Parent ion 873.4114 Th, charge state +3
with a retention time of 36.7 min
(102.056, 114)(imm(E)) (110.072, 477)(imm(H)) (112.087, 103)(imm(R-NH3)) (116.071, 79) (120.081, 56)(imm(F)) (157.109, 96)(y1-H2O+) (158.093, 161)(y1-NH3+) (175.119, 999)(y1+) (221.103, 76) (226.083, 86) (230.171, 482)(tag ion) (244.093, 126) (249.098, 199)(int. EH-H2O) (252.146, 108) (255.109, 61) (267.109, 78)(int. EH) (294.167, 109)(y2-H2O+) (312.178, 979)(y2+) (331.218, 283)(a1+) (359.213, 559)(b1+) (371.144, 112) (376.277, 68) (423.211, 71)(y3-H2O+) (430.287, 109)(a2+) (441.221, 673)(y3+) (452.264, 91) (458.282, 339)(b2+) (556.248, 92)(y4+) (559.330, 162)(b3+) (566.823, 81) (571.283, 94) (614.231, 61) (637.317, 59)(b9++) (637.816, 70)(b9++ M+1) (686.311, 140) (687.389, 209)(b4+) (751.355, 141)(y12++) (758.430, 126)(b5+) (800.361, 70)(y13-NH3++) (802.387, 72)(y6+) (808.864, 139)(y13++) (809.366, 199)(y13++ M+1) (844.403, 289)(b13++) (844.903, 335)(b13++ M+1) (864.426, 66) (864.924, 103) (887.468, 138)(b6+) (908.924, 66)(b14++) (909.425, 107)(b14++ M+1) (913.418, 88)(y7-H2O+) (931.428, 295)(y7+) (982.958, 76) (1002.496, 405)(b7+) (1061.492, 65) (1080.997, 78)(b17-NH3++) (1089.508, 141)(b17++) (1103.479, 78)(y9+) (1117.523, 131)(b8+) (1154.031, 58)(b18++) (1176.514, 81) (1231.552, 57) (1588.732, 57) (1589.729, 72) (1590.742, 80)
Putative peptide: [TMT6plex]-EVTQAEDDRELGDEFVDEHR
Probability: 99%
Mods: a TMT 6/10/11-plex tag on the N-terminus | Error: +1.1 ppm | Intensity explained: 84% | Cleavages seen: 16 of 19 | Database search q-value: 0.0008 | Protein's organism: Mus musculus

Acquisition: Source species: Mus musculus. The sample: strain: C57BL/6 background; material: tibialis anterior muscle; health: mixed: healthy and Duchenne muscular dystrophy models; multiplexed genotypes: wild type, mdx, mdx52 (3 mice each); fraction: IEF fraction 14. Cleaved with trypsin. Fragment spectra were generated by HCD and measured on Q Exactive.